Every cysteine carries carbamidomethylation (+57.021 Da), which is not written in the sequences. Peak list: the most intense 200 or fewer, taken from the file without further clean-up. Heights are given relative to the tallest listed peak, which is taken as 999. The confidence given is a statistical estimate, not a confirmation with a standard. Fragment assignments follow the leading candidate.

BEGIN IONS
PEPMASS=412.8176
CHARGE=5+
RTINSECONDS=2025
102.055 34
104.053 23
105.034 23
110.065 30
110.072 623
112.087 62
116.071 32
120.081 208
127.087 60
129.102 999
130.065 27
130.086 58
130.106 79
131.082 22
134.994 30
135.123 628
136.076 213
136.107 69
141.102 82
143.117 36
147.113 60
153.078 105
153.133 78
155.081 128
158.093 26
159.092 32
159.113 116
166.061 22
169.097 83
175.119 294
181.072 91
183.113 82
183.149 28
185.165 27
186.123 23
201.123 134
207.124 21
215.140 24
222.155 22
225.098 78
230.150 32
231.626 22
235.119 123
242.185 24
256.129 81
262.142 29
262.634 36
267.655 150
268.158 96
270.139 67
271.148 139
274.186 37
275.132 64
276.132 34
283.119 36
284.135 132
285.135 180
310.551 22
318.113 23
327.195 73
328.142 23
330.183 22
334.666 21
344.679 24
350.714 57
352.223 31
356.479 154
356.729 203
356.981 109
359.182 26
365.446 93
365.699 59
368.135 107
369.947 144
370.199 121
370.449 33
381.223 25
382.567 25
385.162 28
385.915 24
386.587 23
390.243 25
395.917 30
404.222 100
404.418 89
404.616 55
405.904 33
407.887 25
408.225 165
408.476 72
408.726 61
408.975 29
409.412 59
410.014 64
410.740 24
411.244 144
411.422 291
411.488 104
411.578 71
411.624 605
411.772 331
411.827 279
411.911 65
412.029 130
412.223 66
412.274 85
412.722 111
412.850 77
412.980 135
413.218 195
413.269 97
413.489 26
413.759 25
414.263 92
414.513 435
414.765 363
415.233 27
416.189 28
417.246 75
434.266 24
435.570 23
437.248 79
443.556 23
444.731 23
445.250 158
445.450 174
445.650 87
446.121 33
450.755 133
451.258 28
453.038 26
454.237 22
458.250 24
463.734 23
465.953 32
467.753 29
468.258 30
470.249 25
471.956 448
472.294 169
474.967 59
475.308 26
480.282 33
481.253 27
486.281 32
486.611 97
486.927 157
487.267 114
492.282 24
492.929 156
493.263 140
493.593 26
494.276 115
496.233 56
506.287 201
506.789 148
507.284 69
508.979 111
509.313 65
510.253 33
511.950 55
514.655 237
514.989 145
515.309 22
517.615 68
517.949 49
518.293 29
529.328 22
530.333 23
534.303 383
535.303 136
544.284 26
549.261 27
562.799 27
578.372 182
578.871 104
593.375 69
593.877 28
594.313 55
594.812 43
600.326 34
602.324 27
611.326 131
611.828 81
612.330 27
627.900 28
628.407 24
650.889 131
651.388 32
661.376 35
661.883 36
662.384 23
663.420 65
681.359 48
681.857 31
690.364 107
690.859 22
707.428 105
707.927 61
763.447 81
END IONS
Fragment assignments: y(1) +R (175.12); y(2) +V (274.19); y(3) +Y (437.25); y(4) +P (534.30); y(4)++ (267.66); y(6) +TK (763.45); y(7)++ +H (450.76); y(8)++ +S (494.28); y(9)++ +H (562.80); y(10)++ +P (611.33); y(10)+++ (407.89); y(12)++ +GT (690.36); y(13)+++ +P (492.93); b(1) +[+43.0058]-H (181.07); b(2) +F (328.14); b(3) +G (385.16); y(1)-NH3 (158.09); y(10)-H2O++ (602.32); b(4)-NH3 (496.23); b(5)-NH3++ (284.14); a(1) (153.08); precursor-NH3^5 (409.41); int PGT (256.13); imm(H) (110.07); imm(R-NH3) (112.09); imm(F) (120.08); imm(Y) (136.08); y(4)++ isotope (268.16); y(7)++ isotope (451.26); y(13)+++ isotope (493.26); y(13)+++ 2nd isotope (493.59); y(4) isotope (535.30); y(10)++ isotope (611.83); y(10)++ 2nd isotope (612.33)
Suggested sequence: [+43.0058]-HFGKAPGTPHSHTKPYVR
Chance of being right: 0.99
Modifications: carbamylation on the N-terminus; Elemental formula: C93H138N30O24; Theoretical neutral mass: 2059.0500 Da; Error: +0.8 ppm; Explained intensity: 22%; Protein match: Large ribosomal subunit protein eL18 (RPL18, Q07020); Residues: 151-168; Observed mass: 2059.052 Da; Order not fixed by the main ion series: K4-A5, G7-T8, T13-K14

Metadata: The sample under study is from Homo sapiens. The protease here was trypsin. Fragmentation = HCD.